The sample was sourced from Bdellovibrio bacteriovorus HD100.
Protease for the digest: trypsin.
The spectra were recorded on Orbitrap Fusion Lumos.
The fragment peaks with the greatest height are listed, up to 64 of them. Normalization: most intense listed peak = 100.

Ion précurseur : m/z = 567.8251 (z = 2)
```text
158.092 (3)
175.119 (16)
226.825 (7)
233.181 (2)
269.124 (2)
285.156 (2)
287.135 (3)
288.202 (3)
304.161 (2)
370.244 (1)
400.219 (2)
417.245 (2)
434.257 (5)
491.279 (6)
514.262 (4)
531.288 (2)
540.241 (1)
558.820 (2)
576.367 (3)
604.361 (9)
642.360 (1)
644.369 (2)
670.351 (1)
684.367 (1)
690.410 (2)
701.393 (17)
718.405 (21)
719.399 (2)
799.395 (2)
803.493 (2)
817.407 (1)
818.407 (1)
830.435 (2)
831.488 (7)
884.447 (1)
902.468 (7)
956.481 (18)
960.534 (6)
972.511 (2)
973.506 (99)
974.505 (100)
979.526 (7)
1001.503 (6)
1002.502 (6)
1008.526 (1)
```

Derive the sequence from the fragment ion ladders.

The precursor is at m/z 567.8251, its charge is 2+, and its neutral mass is 1133.636 Da.

y ions read from the C-terminal end; the starting point is water plus a proton (19.018):
y1 175.119: +156.101 = R
y2 304.161: +129.042 = E
y3 417.245: +113.084 = L/I
y4 531.288: +114.043 = N
y5 644.369: +113.081 = L/I
y6 701.393: +57.024 = G
Subtract the last y ion from the whole peptide (MH+): 433.25 = E with the terminal +304.21

Series: b; read from: N-terminus; start: a proton (1.007):
b1 434.257: +433.250 = E with the terminal +304.21
b2 491.279: +57.022 = G
b3 604.361: +113.082 = L/I
b4 718.405: +114.044 = N
b5 831.488: +113.083 = L/I
b6 960.534: +129.046 = E
Delta mass, final b ion to full peptide (MH+ minus water): 156.10 = R

The peptide assignment is (+304.21)-EGLNIER, for which the calculated mass is 1133.637 Da. The ladders do not distinguish L from I.

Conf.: 99%
Fragment assignments:
y1-NH3+: 158.09
y1+: 175.12
internal GLN: 285.16
y2-NH3+: 287.14
y2+: 304.16
y3-NH3+: 400.22
y3+: 417.25
b1+: 434.26
b2+: 491.28
y4-NH3+: 514.26
y4+: 531.29
prec-H2O++: 558.82
a3+: 576.37
b3+: 604.36
y5+: 644.37
y6-NH3+: 684.37
a4+: 690.41
y6+: 701.39
b4+: 718.41
a5+: 803.49
b5+: 831.49
b6+: 960.53